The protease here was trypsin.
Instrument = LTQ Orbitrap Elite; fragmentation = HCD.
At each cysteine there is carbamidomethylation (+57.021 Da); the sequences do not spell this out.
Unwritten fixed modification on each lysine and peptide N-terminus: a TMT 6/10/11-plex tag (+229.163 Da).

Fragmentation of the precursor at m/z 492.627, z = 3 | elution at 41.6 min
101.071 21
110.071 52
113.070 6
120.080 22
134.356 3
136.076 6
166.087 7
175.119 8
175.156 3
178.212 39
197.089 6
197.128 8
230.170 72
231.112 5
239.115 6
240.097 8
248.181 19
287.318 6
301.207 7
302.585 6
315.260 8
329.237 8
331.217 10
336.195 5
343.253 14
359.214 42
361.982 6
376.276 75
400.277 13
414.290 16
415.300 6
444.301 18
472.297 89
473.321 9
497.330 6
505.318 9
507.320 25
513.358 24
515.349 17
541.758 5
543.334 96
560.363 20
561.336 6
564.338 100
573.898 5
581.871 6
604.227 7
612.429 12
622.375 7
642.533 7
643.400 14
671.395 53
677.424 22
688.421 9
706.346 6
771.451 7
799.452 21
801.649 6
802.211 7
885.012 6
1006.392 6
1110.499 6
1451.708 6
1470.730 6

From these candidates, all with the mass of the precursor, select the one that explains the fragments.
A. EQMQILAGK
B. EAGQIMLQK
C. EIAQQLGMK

Answer: C

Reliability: 0.99
Ions assigned: Imm-Q at 101.071 | intact tag at 230.170 | a1 at 331.217 | b1 at 359.214 | y1 at 376.276 | a2 at 444.301 | b2 at 472.297 | y2 at 507.320 | b3 at 543.334 | y3 at 564.338 | a4 at 643.400 | b4 at 671.395 | y4 at 677.424 | b5 at 799.452